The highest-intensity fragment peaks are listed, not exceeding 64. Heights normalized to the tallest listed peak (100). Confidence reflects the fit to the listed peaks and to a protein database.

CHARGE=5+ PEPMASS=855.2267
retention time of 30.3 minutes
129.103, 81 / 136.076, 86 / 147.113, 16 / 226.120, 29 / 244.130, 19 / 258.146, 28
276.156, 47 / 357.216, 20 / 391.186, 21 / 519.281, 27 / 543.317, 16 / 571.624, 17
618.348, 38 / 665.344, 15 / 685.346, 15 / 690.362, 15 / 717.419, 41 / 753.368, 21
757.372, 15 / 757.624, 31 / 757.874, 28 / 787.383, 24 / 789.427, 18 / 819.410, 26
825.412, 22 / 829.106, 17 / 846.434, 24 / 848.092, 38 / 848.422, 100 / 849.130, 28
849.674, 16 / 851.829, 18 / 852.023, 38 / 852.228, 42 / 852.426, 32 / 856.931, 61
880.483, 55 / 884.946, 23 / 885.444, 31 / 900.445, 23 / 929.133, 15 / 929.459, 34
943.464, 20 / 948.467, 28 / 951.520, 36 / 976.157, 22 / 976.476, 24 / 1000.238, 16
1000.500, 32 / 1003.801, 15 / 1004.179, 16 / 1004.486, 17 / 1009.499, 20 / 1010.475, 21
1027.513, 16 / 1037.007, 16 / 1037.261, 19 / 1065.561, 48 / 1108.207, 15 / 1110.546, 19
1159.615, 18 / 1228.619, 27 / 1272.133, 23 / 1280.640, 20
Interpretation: KDIFWVGVVDHNSRDFHGYSLSPQGTTYNAYVVKDEK
Certainty: 0.99
Modifications: none
Elemental formula: C194H283N51O59
Calculated monoisotopic mass: 4271.0712 Da
Backbone bonds with an ion: 23 of 36
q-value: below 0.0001
Source protein: Rubredoxin-oxygen oxidoreductase (roO, Q726B7)
Position in protein: 8-44
Protein's organism: Nitratidesulfovibrio vulgaris
Fragment assignments:
129.103, 81 y1-H2O+ / 136.076, 86 imm Y / 147.113, 16 y1+ / 226.120, 29 b2-H2O+ / 244.130, 19 b2+ / 258.146, 28 y2-H2O+
276.156, 47 y2+ / 357.216, 20 b3+ / 391.186, 21 y3+ / 519.281, 27 y4+ / 543.317, 16 ? / 571.624, 17 y15+++
618.348, 38 y5+ / 665.344, 15 y11++ / 685.346, 15 ? / 690.362, 15 b5+ / 717.419, 41 y6+ / 753.368, 21 ?
757.372, 15 ? / 757.624, 31 ? / 757.874, 28 ? / 787.383, 24 b20+++ / 789.427, 18 b6+ / 819.410, 26 ?
825.412, 22 ? / 829.106, 17 ? / 846.434, 24 ? / 848.092, 38 ? / 848.422, 100 y15-NH3++ / 849.130, 28 ?
849.674, 16 ? / 851.829, 18 p-NH3^5 / 852.023, 38 p-NH3^5 13C / 852.228, 42 p-NH3^5 13C2 / 852.426, 32 p-NH3^5 13C3 / 856.931, 61 y15++
880.483, 55 y7+ / 884.946, 23 b15++ / 885.444, 31 b15++ 13C / 900.445, 23 y16++ / 929.133, 15 b24+++ / 929.459, 34 b24+++ 13C
943.464, 20 ? / 948.467, 28 y17-NH3++ / 951.520, 36 y8+ / 976.157, 22 ? / 976.476, 24 ? / 1000.238, 16 ?
1000.500, 32 y18++ / 1003.801, 15 ? / 1004.179, 16 ? / 1004.486, 17 ? / 1009.499, 20 ? / 1010.475, 21 ?
1027.513, 16 ? / 1037.007, 16 ? / 1037.261, 19 ? / 1065.561, 48 y9+ / 1108.207, 15 ? / 1110.546, 19 y20++
1159.615, 18 b10+ / 1228.619, 27 y10+ / 1272.133, 23 b22-NH3++ / 1280.640, 20 b22++

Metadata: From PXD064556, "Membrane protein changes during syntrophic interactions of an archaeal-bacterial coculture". Species listed for the study: Nitratidesulfovibrio vulgaris str. Hildenborough and Methanococcus maripaludis S2. The sample: material: whole cells; medium: CCMA medium, anaerobic, 37 °C; time: stationary phase. Proteolysis was carried out with trypsin. How were the spectra acquired? On Orbitrap Exploris 480, using HCD.